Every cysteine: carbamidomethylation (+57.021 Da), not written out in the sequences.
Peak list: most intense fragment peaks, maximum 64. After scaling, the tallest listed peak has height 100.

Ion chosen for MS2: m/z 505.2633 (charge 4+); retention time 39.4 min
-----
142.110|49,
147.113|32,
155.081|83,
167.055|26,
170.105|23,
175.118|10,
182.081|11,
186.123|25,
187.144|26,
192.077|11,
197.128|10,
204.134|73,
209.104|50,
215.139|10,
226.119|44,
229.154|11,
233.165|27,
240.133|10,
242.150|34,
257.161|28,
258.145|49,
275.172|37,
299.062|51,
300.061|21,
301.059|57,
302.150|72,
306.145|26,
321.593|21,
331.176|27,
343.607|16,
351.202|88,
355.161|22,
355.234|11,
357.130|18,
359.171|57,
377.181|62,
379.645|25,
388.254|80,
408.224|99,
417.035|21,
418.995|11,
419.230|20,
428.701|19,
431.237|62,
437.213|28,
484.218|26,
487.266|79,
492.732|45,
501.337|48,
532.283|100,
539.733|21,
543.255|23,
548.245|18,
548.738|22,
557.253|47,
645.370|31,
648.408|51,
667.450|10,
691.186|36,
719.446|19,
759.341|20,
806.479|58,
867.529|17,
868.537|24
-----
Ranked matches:
* AHGKDYSPQEVSAFILQK [99%]
Precursor error: -1.4 ppm | Share of listed intensity explained: 32% | Bonds covered: 12 of 17 | Organism: Caulobacter vibrioides | Measured neutral mass: 2017.024 Da
Assignments: y1 +K (147.113); y2 +Q (275.172); y3 +L (388.254); y4 +I (501.337); y5 +F (648.408); y6 +A (719.446); y7 +S (806.479); b2 +AH (209.104); b7 (759.341); b8²⁺ +P (428.701); b9²⁺ +Q (492.732); b10²⁺ +E (557.253); y2-H2O (257.161); y2-NH3 (258.145); b9-NH3²⁺ (484.218); b10-H2O²⁺ (548.245); b10-NH3²⁺ (548.738); int. SAF (306.145); int. PQE (355.161); int. ILQ (355.234); int. SAFI (419.230)

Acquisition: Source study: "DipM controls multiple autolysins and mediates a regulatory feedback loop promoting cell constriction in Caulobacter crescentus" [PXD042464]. The origin of the sample is Caulobacter vibrioides. Protease used: trypsin. Fragmentation was carried out by HCD, with Q Exactive Plus as the instrument.